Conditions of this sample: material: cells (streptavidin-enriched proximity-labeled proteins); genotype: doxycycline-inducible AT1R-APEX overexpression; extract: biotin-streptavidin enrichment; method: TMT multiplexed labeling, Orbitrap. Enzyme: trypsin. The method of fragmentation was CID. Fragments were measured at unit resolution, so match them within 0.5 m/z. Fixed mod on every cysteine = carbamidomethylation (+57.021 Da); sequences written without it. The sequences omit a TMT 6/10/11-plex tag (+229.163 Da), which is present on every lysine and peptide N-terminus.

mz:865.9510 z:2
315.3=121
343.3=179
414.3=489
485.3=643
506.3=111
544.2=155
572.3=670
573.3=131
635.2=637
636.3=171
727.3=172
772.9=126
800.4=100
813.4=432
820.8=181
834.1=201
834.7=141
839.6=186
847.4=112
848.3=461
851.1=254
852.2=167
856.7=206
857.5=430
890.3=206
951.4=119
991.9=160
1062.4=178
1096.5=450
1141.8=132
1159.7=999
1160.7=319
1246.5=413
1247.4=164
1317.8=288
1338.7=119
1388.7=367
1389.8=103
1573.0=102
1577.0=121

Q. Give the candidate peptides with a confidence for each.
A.
  IAASPPNTDELMSR (99%)

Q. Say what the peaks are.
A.
  315.3 a1
  343.3 b1
  414.3 b2
  485.3 b3
  506.3 y4
  544.2 a4
  572.3 b4
  573.3 b4 iso1
  635.2 y5
  636.3 y5 iso1
  851.1 y7
  852.2 y7 iso1
  856.7 parent-H2O 2+
  1062.4 y9
  1096.5 b9
  1159.7 y10
  1160.7 y10 iso1
  1246.5 y11
  1247.4 y11 iso1
  1317.8 y12
  1338.7 b11
  1388.7 y13
  1389.8 y13 iso1

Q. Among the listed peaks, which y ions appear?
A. y4, y5, y7, y9, y10, y11, y12 and y13.